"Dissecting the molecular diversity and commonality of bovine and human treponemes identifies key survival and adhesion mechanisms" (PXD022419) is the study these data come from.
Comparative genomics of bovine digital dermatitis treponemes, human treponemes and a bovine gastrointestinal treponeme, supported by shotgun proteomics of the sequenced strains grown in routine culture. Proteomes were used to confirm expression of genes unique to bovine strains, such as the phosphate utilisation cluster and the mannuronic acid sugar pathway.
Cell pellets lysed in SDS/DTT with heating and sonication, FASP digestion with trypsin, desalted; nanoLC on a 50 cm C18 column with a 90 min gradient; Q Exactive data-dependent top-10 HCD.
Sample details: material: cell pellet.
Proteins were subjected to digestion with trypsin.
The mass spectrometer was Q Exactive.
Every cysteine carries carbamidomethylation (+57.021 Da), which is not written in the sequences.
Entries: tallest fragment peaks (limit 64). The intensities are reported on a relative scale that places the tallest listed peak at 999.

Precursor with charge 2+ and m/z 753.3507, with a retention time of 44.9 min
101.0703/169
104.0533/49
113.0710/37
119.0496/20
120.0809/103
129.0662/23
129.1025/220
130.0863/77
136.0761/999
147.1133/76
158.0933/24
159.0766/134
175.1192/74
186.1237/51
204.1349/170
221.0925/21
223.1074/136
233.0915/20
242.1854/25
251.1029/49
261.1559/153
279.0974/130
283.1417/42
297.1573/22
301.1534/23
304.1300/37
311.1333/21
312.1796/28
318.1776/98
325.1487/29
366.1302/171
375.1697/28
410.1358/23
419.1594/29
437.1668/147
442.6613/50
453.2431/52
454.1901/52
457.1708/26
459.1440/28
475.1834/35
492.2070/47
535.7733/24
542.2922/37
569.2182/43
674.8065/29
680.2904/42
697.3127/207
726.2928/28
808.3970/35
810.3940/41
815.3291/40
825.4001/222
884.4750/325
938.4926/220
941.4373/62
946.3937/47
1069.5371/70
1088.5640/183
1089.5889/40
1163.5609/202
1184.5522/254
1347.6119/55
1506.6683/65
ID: ASYDMIKDELNGK, carrying a sodium ion in place of a proton (+21.982 Da) at an undetermined site
Match confidence: good, 90%
Protein match: ABC transporter substrate-binding protein PnrA-like domain-containing protein (HMPREF9195_00118, A0AA87THL6) | Precursor neutral mass: 1504.687 Da
Fragment annotation: 104.0533 (immonium M), 129.1025 (y1-H2O), 130.0863 (y1-NH3), 136.0761 (immonium Y), 147.1133 (y1), 159.0766 (b2), 186.1237 (y2-H2O), 204.1349 (y2), 223.1074 (SY-CO internal), 233.0915 (SY-H2O internal), 242.1854 (IK internal), 251.1029 (SY internal), 279.0974 (YD internal), 301.1534 (y3-NH3), 304.1300 (b3-H2O), 318.1776 (y3), 366.1302 (SYD internal), 410.1358 (YDM internal), 419.1594 (b4-H2O), 437.1668 (b4), 542.2922 (y5-H2O), 680.2904 (b12 2+), 697.3127 (y6), 825.4001 (y7), 938.4926 (y8), 946.3937 (b8), 1069.5371 (y9), 1184.5522 (y10), 1347.6119 (y11)